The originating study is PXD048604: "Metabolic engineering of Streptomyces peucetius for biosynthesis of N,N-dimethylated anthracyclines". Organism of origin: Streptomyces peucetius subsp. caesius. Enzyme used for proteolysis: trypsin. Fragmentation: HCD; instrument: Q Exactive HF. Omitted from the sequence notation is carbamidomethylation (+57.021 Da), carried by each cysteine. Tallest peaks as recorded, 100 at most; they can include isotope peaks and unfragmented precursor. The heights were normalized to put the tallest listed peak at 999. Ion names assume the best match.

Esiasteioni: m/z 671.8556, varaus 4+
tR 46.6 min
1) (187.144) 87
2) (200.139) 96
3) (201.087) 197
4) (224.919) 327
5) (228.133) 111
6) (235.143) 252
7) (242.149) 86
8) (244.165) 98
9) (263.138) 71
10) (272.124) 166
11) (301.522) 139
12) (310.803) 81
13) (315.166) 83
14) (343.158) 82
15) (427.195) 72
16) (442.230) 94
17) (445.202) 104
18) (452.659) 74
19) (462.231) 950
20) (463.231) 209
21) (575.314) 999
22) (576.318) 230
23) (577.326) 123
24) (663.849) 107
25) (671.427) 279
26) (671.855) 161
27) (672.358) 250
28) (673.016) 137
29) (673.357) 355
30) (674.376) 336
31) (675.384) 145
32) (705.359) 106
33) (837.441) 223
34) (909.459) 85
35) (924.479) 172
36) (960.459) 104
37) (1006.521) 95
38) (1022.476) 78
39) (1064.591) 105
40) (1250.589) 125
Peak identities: int(KA) 200.139 | b2 201.087 | int(LGG) 228.133 | int(YV-CO) 235.143 | int(AAV) 242.149 | int(YV) 263.138 | b3 272.124 | a4 315.166 | b4 343.158 | b5 442.230 | y4-NH3 445.202 | y4 462.231 | y4 iso1 463.231 | y5 575.314 | y5 iso1 576.318 | y5 iso2 577.326 | precursor++++ 671.855 | y6 674.376 | y6 iso1 675.384 | y7 837.441 | b18++ 924.479 | b10 1022.476 | y10 1064.591 | b12 1250.589
Top candidate: AEAAVKAEHDEVKELGGLYVLGTER
Confidence in the match: 90%
Mods: none | Explained intensity: 68% | Bonds covered: 11 of 24 | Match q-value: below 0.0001 | Taxon: Streptomyces peucetius